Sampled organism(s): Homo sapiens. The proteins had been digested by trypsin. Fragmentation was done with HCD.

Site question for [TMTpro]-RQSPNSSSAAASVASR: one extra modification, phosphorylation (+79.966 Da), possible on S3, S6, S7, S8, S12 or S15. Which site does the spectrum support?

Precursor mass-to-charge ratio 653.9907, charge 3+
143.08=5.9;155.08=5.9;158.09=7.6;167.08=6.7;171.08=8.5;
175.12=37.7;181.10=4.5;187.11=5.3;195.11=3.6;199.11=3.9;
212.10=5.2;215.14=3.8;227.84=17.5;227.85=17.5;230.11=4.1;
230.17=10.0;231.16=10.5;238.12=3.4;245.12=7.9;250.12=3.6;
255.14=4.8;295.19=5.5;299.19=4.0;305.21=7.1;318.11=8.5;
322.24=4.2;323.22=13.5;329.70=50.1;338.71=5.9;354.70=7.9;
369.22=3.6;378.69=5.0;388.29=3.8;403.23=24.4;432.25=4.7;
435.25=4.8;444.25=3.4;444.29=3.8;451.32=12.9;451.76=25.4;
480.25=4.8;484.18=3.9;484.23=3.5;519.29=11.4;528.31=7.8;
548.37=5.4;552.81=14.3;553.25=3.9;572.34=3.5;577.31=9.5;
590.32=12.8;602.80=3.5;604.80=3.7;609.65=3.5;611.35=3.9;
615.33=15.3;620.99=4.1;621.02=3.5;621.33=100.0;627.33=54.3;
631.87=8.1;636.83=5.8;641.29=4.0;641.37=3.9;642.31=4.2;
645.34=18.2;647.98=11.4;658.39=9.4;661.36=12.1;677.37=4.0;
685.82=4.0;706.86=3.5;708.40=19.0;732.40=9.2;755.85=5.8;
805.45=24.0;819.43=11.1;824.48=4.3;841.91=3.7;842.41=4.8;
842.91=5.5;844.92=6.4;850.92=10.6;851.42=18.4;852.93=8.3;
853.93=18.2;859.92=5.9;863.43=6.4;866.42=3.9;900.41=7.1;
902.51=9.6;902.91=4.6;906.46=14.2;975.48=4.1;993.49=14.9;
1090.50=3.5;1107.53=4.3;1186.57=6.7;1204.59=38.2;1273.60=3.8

S3 fits b3(2+) at 378.69, y11 at 993.49 and y13 at 1204.59; the alternative, S6, fails to. A modification at S3 accounts for y10 at 906.46, y11 at 993.49 and y13 at 1204.59, whereas one at S7 does not. y10 at 906.46, y11 at 993.49 and y13 at 1204.59: consistent with S3, not with S8. The modification is placed on S3, which gives [TMTpro]-RQS[Phospho]PNSSSAAASVASR.

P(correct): 99%
Assignments: prec-98(3+) at 621.33 | b3-98(2+) at 329.70 | y13 at 1204.59 | y1 at 175.12 | y11 at 993.49 | y10 at 906.46 | y6 at 590.32 | y7 at 661.36 | prec-18(3+) at 647.98 | y5 at 519.29 | y9 at 819.43 | b1(2+) at 231.16 | b3-98 at 658.39 | y8 at 732.40 | y2-17 at 245.12 | y1-17 at 158.09 | intact tag at 305.21 | y13-18 at 1186.57 | internal AA at 143.08 | b10-98(2+) at 636.83 | b12-18(2+) at 755.85 | b2(2+) at 295.19 | internal SV at 187.11 | internal PN at 212.10 | b3(2+) at 378.69 | b5-98(2+) at 435.25 | y4 at 432.25 | y12 at 1107.53 | internal SAA at 230.11 | y11-18 at 975.48 | b9-18(2+) at 641.29 | b10(2+) at 685.82 | y14-98 at 1273.60 | b5(2+) at 484.23 | b2-17 at 572.34 | y13(2+) at 602.80 | y12-17 at 1090.50